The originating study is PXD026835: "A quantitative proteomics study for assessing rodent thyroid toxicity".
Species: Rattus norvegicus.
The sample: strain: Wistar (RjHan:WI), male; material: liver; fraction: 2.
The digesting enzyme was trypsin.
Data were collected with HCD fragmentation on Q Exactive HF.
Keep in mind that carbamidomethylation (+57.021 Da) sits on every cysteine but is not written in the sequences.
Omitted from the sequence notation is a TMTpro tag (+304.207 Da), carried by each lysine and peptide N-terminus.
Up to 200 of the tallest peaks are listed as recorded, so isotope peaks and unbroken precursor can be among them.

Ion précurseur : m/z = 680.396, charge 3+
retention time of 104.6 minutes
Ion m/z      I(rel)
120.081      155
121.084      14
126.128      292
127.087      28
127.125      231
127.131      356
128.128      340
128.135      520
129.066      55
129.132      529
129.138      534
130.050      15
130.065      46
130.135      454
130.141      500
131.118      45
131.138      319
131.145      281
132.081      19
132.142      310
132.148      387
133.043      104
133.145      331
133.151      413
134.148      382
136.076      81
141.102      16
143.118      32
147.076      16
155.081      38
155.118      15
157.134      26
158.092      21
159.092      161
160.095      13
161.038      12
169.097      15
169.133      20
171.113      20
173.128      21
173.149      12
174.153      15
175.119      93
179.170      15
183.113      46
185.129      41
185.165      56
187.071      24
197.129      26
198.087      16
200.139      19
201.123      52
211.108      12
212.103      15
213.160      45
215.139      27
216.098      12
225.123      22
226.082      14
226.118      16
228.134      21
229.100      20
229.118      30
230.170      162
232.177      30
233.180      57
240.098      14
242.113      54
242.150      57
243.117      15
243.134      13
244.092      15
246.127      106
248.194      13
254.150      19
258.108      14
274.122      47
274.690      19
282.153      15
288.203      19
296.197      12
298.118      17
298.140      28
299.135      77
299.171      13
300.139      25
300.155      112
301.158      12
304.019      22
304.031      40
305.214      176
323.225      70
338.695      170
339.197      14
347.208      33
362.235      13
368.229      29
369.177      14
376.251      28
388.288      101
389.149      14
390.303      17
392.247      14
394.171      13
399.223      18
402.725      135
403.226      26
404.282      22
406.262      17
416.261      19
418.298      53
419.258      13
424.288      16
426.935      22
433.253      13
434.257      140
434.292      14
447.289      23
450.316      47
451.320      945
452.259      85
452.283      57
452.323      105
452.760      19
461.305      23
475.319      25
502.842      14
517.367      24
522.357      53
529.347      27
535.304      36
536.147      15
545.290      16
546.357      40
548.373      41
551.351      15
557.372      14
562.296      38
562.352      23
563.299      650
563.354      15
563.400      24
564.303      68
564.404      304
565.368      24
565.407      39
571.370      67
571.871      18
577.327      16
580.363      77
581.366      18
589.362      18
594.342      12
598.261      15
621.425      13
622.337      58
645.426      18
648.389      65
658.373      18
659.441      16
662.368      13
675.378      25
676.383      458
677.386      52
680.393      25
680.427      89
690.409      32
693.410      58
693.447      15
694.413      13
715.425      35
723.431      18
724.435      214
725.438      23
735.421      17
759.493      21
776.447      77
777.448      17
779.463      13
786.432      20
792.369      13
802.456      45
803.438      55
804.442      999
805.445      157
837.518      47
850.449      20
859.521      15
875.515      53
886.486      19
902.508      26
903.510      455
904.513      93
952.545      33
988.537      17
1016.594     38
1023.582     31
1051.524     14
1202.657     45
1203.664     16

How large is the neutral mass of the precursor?
2038.166 Da [(m/z − 1.00728) × 3].

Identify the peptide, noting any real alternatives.
1. EELQVIADLCIK, very strong

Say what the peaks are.
mz,ion
804.442,b4
451.320,y1
563.299,b2
129.138,reporter
129.132,reporter
128.135,reporter
130.141,reporter
676.383,b3
903.510,b5
130.135,reporter
133.151,reporter
132.148,reporter
134.148,reporter
127.131,reporter
128.128,reporter
133.145,reporter
131.138,reporter
132.142,reporter
564.404,y2
126.128,reporter
131.145,reporter
127.125,reporter
724.435,y3
305.214,whole tag
805.445,b4 M+1
434.257,b1
300.155,internal IAD
246.127,internal LC-CO
452.323,y1 M+1
133.043,C(cam) immonium
904.513,b5 M+1
776.447,a4
564.303,b2 M+1
648.389,a3
242.150,internal LQ
185.165,internal VI-CO
875.515,a5
201.123,internal DL-CO
677.386,b3 M+1
837.518,y4
274.122,internal LC
1202.657,b8
213.160,internal VI
185.129,internal IA
565.407,y2 M+1
1016.594,b6
535.304,a2
952.545,y5
1023.582,y6
229.118,internal DL
215.139,internal EL-CO
157.134,internal IA-CO
680.393,precursor³⁺
187.071,internal AD
725.438,y3 M+1
225.123,internal EL-H2O
228.134,internal QV
786.432,b4-H2O
200.139,internal QV-CO
886.486,b5-NH3
658.373,b3-H2O
399.223,internal VIAD
406.262,a1
777.448,a4 M+1
1203.664,b8 M+1
545.290,b2-H2O
389.149,internal DLC
434.292,y1-NH3
243.134,internal EL
301.158,internal IAD M+1